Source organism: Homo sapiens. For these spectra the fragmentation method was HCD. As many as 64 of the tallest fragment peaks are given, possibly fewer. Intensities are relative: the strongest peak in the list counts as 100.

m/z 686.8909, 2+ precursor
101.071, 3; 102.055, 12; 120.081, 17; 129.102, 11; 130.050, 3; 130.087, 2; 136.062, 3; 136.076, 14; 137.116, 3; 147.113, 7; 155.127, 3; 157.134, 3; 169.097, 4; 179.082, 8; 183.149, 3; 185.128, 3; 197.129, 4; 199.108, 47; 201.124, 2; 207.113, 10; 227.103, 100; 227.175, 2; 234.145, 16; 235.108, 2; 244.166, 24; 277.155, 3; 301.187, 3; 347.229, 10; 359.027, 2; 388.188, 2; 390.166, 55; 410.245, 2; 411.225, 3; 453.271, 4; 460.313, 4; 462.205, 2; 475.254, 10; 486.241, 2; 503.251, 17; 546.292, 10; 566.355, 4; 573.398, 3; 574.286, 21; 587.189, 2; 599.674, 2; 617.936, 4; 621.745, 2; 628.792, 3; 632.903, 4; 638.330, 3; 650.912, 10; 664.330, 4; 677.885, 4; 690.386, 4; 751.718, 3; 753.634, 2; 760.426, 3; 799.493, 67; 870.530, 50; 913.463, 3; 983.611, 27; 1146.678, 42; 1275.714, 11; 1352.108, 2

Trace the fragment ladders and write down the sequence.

Since the precursor at m/z 686.8909 has charge 2+, its neutral mass is 1371.767 Da.

Reading from the C-terminal end, the y series starts at water plus a proton (19.018):
y1 147.113: +128.095 = K
y2 234.145: +87.032 = S
y3 347.229: +113.084 = L/I
y4 460.313: +113.084 = L/I
y5 573.398: +113.085 = L/I
y7 799.493: +226.095 = a gap that could be E + P
y8 870.530: +71.037 = A
y9 983.611: +113.081 = L/I
y10 1146.678: +163.067 = Y
y11 1275.714: +129.036 = E
Step from the last y ion to MH+: 97.06 = P

b series from the N-terminal end, starting value H+ (1.007):
b2 227.103: +226.096 = a gap that could be E + P
b3 390.166: +163.063 = Y
b4 503.251: +113.085 = L/I
b5 574.286: +71.035 = A
b ion 913.463: +339.177 = unidentified residues

These singly charged ions give only part of the sequence: PEYLA[gap 226.095]LLLSK. L stands for leucine or isoleucine, which have the same mass.

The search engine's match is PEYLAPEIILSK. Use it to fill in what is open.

PE accounts for the 226.095 gap (calc. 226.095).
Peptide mass: 1371.765 Da (calculated).

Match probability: 0.99
Peak annotations: 227.103 [b2]; 799.493 [y7]; 390.166 [b3]; 870.530 [y8]; 199.108 [a2]; 1146.678 [y10]; 983.611 [y9]; 574.286 [b5]; 503.251 [b4]; 234.145 [y2]; 136.076 [imm(Y)]; 102.055 [imm(E)]; 1275.714 [y11]; 129.102 [y1-H2O]; 475.254 [a4]; 546.292 [a5]; 347.229 [y3]; 147.113 [y1]; 453.271 [internal-PEII]; 677.885 [p-H2O²⁺]; 566.355 [internal-PEIIL]; 460.313 [y4]; 169.097 [internal-AP]; 157.134 [internal-LA-CO]; 185.128 [internal-LA]; 913.463 [b8]; 411.225 [internal-LAPE]; 573.398 [y5]; 277.155 [internal-YL]; 130.087 [y1-NH3]; 201.124 [internal-LS]; 227.175 [internal-II]